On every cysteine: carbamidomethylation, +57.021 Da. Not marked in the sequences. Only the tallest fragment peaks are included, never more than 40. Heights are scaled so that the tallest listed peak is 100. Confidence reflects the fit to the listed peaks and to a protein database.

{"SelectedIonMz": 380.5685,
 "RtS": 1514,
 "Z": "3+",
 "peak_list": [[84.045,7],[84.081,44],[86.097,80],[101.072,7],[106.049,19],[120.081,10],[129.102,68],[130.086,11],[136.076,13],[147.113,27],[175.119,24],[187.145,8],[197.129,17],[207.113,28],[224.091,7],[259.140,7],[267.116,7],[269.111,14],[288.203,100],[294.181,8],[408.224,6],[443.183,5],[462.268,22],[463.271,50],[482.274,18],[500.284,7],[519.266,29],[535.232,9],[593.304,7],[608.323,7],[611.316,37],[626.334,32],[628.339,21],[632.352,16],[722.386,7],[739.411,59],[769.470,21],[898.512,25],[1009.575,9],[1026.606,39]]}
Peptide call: IKELRPDIR
P(correct): 0.99
PTMs: none | Elemental formula: C50H90N16O14 | Calculated monoisotopic mass: 1138.6822 Da | Mass error: +1.3 ppm | Explained intensity: 40% | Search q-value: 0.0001 | Precursor neutral mass: 1138.684 Da | Order not shown by the fragments: L4-R5, P6-D7
Labelled peaks:
mz,ion
288.20,y(2)
86.10,immonium L/I
84.08,immonium K-17
1026.61,y(8)
898.51,y(7)
175.12,y(1)
769.47,y(6)
482.27,y(4)-18
1009.58,y(8)-17
500.28,y(4)
84.05,immonium E-18

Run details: Sample details: organism: Treponema phagedenis; material: cell pellet. Digestion of the proteins employed trypsin. The instrument in this experiment was Q Exactive.